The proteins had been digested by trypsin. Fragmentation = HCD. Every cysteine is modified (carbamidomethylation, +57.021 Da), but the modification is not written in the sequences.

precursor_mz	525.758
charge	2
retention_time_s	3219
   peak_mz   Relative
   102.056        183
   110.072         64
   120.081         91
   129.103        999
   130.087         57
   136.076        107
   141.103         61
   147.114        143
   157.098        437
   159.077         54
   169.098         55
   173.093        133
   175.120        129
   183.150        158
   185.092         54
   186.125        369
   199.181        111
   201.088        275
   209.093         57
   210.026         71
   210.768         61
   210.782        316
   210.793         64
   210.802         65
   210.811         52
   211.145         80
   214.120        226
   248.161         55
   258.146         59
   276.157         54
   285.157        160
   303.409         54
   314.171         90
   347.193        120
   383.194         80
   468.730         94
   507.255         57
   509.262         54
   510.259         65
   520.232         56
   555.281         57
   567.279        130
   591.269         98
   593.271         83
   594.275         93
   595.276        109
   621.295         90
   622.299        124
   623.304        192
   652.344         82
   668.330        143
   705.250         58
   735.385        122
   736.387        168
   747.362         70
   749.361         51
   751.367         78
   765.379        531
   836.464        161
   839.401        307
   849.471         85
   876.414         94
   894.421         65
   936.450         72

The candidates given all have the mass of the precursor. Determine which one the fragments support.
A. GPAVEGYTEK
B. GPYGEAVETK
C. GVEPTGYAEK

GVEPTGYAEK, option C. The number of matched b and y ions is 2 for A, 2 for B and 10 for C.

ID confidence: highly likely
Interpreted peaks: 102.056: immonium E | 129.103: a2 | 130.087: y1-NH3 | 136.076: immonium Y | 147.114: y1 | 157.098: b2 | 258.146: a3 | 276.157: y2 | 347.193: y3 | 383.194: b4 | 510.259: y4 | 567.279: y5 | 668.330: y6 | 747.362: y7-H2O | 765.379: y7 | 876.414: y8-H2O | 894.421: y8